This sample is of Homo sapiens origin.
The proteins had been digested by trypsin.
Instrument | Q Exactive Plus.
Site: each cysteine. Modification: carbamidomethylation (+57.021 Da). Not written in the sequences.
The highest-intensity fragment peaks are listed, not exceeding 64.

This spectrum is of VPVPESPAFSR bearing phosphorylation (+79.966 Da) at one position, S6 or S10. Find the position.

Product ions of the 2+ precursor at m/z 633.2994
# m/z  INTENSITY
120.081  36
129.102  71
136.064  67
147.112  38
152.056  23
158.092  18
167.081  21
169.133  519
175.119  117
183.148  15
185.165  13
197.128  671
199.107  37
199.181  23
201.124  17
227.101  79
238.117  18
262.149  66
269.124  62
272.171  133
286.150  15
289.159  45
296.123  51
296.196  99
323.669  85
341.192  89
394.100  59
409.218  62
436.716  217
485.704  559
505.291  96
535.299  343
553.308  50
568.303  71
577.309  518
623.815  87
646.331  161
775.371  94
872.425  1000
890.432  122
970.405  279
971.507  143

The modification is located at S6, i.e. VPVPES[Phospho]PAFSR. The assignment to S6 agrees with y2 at 262.149, y3 at 409.218 and y5 at 577.309, while the assignment to S10 does not.

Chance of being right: 99%
Interpreted peaks: F immonium at 120.081 | y1-NH3 at 158.092 | a2 at 169.133 | y1 at 175.119 | b2 at 197.128 | internal-PE-CO at 199.107 | internal-PE at 227.101 | y2 at 262.149 | y5(2+) at 289.159 | b3 at 296.196 | y6-H3PO4(2+) at 323.669 | internal-PES[Phospho] at 394.100 | y3 at 409.218 | y8-H3PO4(2+) at 436.716 | y8(2+) at 485.704 | y5 at 577.309 | y6-H3PO4 at 646.331 | y7-H3PO4 at 775.371 | y8-H3PO4 at 872.425 | y8 at 970.405